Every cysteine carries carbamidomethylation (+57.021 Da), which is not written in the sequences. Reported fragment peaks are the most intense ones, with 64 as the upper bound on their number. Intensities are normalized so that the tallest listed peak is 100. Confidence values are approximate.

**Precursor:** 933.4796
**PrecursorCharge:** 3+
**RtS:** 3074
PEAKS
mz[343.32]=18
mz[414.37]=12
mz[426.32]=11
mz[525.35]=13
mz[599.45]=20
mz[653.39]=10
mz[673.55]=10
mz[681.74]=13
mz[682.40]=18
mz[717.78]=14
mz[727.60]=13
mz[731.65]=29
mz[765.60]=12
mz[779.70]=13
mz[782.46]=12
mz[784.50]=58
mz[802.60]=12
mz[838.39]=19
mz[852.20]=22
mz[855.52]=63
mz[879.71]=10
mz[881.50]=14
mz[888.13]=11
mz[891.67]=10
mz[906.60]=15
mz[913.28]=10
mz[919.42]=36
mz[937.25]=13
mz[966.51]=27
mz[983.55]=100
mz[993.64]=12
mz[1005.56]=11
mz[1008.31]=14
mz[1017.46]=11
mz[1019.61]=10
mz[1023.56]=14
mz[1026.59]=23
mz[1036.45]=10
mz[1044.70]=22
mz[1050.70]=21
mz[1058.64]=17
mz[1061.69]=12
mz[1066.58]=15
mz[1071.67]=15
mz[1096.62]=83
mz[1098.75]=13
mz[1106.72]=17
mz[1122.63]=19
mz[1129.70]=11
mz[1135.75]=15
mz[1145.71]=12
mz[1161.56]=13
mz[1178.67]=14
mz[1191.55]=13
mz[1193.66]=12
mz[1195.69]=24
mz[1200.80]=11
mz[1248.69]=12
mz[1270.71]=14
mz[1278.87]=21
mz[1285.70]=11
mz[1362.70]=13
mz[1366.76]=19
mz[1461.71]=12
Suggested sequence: AGIPAQEVKEVYM[Oxidation]GNVIQAGQGQAPAR
How sure: firm, 99%
Other contenders: n/a
Elemental formula: C120H196N36O39S; Calculated mass: 2797.4181 Da; Mass error: -0.4 ppm; Explained intensity: 46%; Backbone bonds with an ion: 13 of 26; From protein: acetyl-CoA C-acetyltransferase (ACAT1, A0A6J0UHU2); Residues: 68-94; Observed mass: 2797.417 Da
Peak identities:
y3 343.32
y4 414.37
y5-NH3 525.35
y6 599.45
y8 784.50
b15++ 802.60
b16++ 852.20
y9 855.52
y10-NH3 966.51
y10 983.55
b10-H2O 1005.56
b10 1023.56
y20++ 1066.58
y11 1096.62
b11 1122.63
y12-NH3 1178.67
y12 1195.69
b12 1285.70
y14 1366.76

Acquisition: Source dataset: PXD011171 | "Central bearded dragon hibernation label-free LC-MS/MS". Organism(s): Pogona vitticeps. The digest was prepared with trypsin. The spectra were recorded on Orbitrap Fusion Lumos. Expect fragment mass errors of up to 0.5 m/z.